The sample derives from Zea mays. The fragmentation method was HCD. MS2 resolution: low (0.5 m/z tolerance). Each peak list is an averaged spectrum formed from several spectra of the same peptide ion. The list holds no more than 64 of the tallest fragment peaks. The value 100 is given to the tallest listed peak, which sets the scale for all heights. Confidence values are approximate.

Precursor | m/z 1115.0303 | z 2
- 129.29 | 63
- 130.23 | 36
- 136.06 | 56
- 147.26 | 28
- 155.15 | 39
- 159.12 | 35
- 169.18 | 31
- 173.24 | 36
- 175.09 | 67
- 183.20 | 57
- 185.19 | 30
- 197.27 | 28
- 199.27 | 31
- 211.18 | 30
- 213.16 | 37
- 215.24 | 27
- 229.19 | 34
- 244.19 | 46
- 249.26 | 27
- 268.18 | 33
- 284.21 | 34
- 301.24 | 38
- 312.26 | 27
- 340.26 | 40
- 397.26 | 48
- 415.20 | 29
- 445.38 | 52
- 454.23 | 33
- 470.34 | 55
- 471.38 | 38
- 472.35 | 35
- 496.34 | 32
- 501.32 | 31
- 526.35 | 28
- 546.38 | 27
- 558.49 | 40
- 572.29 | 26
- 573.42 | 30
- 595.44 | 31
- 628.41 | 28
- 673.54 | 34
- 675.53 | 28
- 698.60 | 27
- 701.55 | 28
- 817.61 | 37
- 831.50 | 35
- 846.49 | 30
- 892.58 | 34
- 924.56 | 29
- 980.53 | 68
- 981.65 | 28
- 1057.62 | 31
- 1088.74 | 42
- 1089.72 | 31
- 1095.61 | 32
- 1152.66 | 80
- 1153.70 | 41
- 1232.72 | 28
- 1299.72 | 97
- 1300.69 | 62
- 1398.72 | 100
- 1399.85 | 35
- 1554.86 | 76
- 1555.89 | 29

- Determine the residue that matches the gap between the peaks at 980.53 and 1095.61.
  The gap is 115.08, which matches aspartate (D), residue mass 115.03.

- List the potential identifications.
  1. MFGPLEGVVFGDYGSDLGSGPK, probability 99%

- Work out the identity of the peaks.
  129.29 -> y1-H2O | 136.06 -> Y immonium | 147.26 -> y1 | 244.19 -> y2 | 301.24 -> y3 | 415.20 -> b4-H2O | 445.38 -> y5 | 546.38 -> b5 | 558.49 -> y6 | 673.54 -> y7 | 675.53 -> b6 | 817.61 -> y9 | 831.50 -> b8 | 980.53 -> y10 | 981.65 -> y10 M+1 | 1095.61 -> y11 | 1152.66 -> y12 | 1153.70 -> y12 M+1 | 1232.72 -> b12-NH3 | 1299.72 -> y13 | 1300.69 -> y13 M+1 | 1398.72 -> y14 | 1399.85 -> y14 M+1 | 1554.86 -> y16 | 1555.89 -> y16 M+1

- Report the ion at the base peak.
  The peak at m/z 1398.72 is assigned to y14, which represents the last 14 residues (VFGDYGSDLGSGPK), charge 1+.